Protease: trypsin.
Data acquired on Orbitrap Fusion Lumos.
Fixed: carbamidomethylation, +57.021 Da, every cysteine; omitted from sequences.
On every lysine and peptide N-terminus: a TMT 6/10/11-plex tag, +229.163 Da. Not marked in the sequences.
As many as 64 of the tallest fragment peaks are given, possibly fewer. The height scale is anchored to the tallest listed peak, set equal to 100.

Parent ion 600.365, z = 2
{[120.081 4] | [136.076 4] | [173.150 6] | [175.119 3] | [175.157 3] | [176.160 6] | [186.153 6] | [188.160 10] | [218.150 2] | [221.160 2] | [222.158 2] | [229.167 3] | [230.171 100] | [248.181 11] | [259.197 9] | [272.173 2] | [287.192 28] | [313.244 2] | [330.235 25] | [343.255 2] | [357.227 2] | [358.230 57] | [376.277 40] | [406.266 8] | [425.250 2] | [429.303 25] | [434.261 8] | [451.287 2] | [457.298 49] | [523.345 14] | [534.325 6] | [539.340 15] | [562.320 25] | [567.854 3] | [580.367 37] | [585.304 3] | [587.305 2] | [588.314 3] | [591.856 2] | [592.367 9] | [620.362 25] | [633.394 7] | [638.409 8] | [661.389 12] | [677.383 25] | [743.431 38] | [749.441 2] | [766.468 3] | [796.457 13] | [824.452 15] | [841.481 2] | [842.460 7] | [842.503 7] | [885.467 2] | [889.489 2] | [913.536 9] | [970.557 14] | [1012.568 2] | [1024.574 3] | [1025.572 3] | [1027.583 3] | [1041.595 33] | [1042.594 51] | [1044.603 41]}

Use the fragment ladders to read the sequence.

The precursor sits at m/z 600.365 with charge 2+, so the neutral mass is 1198.715 Da.

y ions in order from the C-terminus, measured from water plus a proton (19.018):
y1 376.277: +357.259 = K(+229.16)
y2 523.345: +147.068 = F
y3 580.367: +57.022 = G
y4 743.431: +163.064 = Y
y5 842.503: +99.072 = V
y6 913.536: +71.033 = A
Remainder from the last y ion to MH+: 286.19 = G with the terminal +229.16

Start at 1.007 (a proton) and follow the b series from the N-terminus:
b1 287.192: +286.185 = G with the terminal +229.16
b2 358.230: +71.038 = A
b3 457.298: +99.068 = V
b4 620.362: +163.064 = Y
b5 677.383: +57.021 = G
b6 824.452: +147.069 = F
Taking water and the last b ion from MH+ leaves 357.26 = K(+229.16)

Peptide match GAVYGFK; calc. mass 1198.712 Da.

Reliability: 99%
Marked peaks:
| m/z | ion |
|---|---|
| 120.081 | immonium F |
| 136.076 | immonium Y |
| 230.171 | tag ion |
| 259.197 | a1 |
| 287.192 | b1 |
| 330.235 | a2 |
| 358.230 | b2 |
| 376.277 | y1 |
| 429.303 | a3 |
| 457.298 | b3 |
| 523.345 | y2 |
| 580.367 | y3 |
| 591.856 | parent-NH3 2+ |
| 592.367 | a4 |
| 620.362 | b4 |
| 677.383 | b5 |
| 743.431 | y4 |
| 796.457 | a6 |
| 824.452 | b6 |
| 842.503 | y5 |
| 913.536 | y6 |